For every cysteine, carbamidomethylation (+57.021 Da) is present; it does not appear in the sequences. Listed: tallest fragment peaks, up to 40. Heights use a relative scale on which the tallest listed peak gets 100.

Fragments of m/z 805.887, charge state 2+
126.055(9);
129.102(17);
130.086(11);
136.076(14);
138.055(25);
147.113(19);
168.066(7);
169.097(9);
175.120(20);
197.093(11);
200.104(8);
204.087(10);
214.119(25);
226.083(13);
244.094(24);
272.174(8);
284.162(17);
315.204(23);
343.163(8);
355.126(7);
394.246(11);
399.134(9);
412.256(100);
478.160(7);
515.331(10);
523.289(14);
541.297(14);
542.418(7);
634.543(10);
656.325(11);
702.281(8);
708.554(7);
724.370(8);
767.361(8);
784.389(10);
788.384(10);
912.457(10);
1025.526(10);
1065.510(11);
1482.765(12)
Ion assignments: {"147.11": "y1", "315.20": "y3", "412.26": "y4", "541.30": "y5", "656.33": "y6", "784.39": "y7", "1025.53": "y9", "214.12": "b2", "343.16": "b3", "129.10": "y1-H2O", "130.09": "y1-NH3", "394.25": "y4-H2O", "523.29": "y5-H2O", "767.36": "y7-NH3", "197.09": "b2-NH3", "169.10": "int. PA", "226.08": "int. NE-H2O", "244.09": "int. NE"}
Possible peptides:
1. VNENELQQDEPPAK (confidence 0.99)
Modified residues: none; Theoretical neutral mass: 1609.7584 Da; Intensity explained: 59%; Bonds covered: 9 of 13; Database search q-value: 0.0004; From protein: Kinesin-like protein KIF20B (KIF20B, Q96Q89); Position in protein: 834-847; Taxon: Homo sapiens; Precursor neutral mass: 1609.759 Da

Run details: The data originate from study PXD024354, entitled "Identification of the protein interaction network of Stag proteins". organism=Homo sapiens. The study maps chromatin-bound STAG1 (SA1) interaction partners in HCT116 cells with and without acute auxin-induced RAD21 (cohesin) degradation. SA1 immunoprecipitations from untreated, auxin-treated, control siRNA and SA1 siRNA cells, plus IgG mock pulldowns, were compared by label-free quantification in three biological replicates. The sample was digested using trypsin. The experiment used Q Exactive as its mass spectrometer. Fragments with a clear isotope pattern were recalculated as singly charged ions.